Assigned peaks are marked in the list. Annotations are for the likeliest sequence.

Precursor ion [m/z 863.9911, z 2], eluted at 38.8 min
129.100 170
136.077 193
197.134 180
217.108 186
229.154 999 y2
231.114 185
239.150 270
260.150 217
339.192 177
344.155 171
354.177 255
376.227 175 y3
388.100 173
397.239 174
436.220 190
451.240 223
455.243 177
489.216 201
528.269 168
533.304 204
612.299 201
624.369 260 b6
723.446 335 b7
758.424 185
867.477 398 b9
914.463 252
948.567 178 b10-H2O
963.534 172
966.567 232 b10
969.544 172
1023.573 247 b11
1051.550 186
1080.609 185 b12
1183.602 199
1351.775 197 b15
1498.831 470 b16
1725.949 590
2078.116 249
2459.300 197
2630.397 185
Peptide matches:
- GPVKELVGSVGGAVTFPL: 90%
Modifications: none
Molecular formula: C80H131N19O23
Calculated monoisotopic mass: 1725.9665 Da
Explained intensity: 38%
Bonds covered: 8 of 17
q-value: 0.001
From protein: SLAM family member 7 (SLAMF7, Q9NQ25)
Residues: 24-41
Organism: Homo sapiens
Residues whose order the peaks leave open: G1-L6, G8-S9, A13-T15, P17-L18

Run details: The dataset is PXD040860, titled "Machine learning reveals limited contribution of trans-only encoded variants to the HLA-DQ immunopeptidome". Organism(s): Homo sapiens. The peptides were analyzed without enzymatic digestion. The mass spectrometer was TripleTOF 5600.